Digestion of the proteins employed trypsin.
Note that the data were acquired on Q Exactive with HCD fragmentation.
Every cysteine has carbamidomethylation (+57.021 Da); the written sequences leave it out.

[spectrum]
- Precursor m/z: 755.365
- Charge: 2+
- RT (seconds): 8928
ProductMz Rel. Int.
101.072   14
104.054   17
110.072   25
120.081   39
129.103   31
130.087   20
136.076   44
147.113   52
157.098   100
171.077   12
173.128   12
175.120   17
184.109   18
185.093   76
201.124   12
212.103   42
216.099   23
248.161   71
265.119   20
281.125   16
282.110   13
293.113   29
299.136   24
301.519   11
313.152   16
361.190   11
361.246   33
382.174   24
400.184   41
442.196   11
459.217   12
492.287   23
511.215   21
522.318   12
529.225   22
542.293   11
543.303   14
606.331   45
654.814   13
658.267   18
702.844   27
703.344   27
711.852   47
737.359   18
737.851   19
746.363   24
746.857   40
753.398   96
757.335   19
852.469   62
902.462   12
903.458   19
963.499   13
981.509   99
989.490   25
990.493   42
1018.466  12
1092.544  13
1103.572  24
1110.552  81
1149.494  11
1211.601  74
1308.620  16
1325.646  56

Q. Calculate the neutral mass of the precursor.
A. 1508.715 Da, from (m/z − 1.00728) × 2.

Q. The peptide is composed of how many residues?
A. 13 residues.

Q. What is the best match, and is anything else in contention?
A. SPNTEEVFNMLTK, probability 99%

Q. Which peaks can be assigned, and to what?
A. imm(M) at 104.054; imm(F) at 120.081; y1-H2O at 129.103; y1-NH3 at 130.087; y1 at 147.113; a2 at 157.098; int PN-CO at 184.109; b2 at 185.093; int PN at 212.103; int NT at 216.099; y2 at 248.161; b3-H2O at 281.125; b3-NH3 at 282.110; b3 at 299.136; int PNT at 313.152; int VFN at 361.190; y3 at 361.246; b4-H2O at 382.174; b4 at 400.184; int PNTE at 442.196; y4 at 492.287; b5-H2O at 511.215; b5 at 529.225; y5 at 606.331; y11-NH3++ at 654.814; b6 at 658.267; y12-H2O++ at 702.844; y12-NH3++ at 703.344; y12++ at 711.852; precursor-H2O++ at 746.363; precursor-NH3++ at 746.857; y6 at 753.398; b7 at 757.335; y7 at 852.469; y8-H2O at 963.499; y8 at 981.509; y9-H2O at 1092.544; y9 at 1110.552; b10 at 1149.494; y10 at 1211.601; y11-NH3 at 1308.620; y11 at 1325.646